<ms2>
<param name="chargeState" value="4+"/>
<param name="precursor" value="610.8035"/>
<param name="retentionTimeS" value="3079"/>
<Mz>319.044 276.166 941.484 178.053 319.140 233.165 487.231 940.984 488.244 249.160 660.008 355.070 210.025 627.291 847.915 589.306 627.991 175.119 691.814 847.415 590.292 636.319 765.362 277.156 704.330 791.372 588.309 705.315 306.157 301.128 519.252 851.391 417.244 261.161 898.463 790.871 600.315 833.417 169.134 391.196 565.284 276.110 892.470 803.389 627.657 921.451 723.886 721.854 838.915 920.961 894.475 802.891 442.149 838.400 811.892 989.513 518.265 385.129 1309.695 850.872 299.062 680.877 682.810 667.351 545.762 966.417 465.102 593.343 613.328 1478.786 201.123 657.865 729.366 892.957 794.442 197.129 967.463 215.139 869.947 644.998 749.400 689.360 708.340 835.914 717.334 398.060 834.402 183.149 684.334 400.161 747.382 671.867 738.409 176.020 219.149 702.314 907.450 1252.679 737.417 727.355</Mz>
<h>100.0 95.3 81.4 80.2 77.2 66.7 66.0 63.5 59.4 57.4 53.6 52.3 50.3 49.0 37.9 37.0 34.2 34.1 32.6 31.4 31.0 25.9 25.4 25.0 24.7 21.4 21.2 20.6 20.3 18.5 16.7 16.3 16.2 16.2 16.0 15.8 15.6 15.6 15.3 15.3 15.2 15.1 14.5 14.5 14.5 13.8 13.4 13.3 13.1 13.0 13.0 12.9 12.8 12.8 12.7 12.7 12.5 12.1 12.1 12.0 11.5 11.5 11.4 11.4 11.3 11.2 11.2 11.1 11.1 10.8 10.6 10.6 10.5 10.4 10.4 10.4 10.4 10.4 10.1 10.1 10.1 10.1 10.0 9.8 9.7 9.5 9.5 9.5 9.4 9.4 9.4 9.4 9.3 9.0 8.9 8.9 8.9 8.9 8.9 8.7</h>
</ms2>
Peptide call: FLSC(cam)HGPLANRQPGSAFLPAHY [0.99]
Modified residues: carbamidomethylation on C4; Chemical formula: C111H162N32O29S; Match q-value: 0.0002; Neutral mass: 2439.185 Da
Peak identities: a(2) = 233.17 | b(2) = 261.16 | y(2)-H2O = 301.13 | PAH internal = 306.16 | y(2) = 319.14 | SC(cam)H internal = 385.13 | SC(cam)HG internal = 442.15 | y(4) = 487.23 | b(16)^3 = 565.28 | y(5) = 600.32 | y(18)^3 = 645.00 | b(6) = 702.31 | y(20)^3 = 727.36 | y(13)^2 = 729.37 | y(6) = 747.38 | b(15)-H2O^2 = 802.89 | b(15)-NH3^2 = 803.39 | b(15)^2 = 811.89 | b(16)-H2O^2 = 838.40 | b(16)-NH3^2 = 838.92 | b(16)^2 = 847.42 | b(16)^2+i = 847.92 | y(16)^2 = 869.95 | y(17)^2 = 898.46 | b(17)^2 = 920.96
Another precursor seems to contribute: SSSGLRPSKTLFVINFDAQNTR [z=4] - y(1) = 175.12 | y(2) = 276.17 | y(4) = 518.27 | b(6) = 588.31 | y(5) = 589.31 | y(6) = 704.33

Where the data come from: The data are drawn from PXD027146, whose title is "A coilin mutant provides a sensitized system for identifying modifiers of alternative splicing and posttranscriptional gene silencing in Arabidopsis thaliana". This sample is of Arabidopsis thaliana origin. Sample details: strain: Col-0; material: seedlings; time: 2 weeks old. Digest: trypsin. For these measurements the instrument was Q Exactive and fragmentation was done by HCD.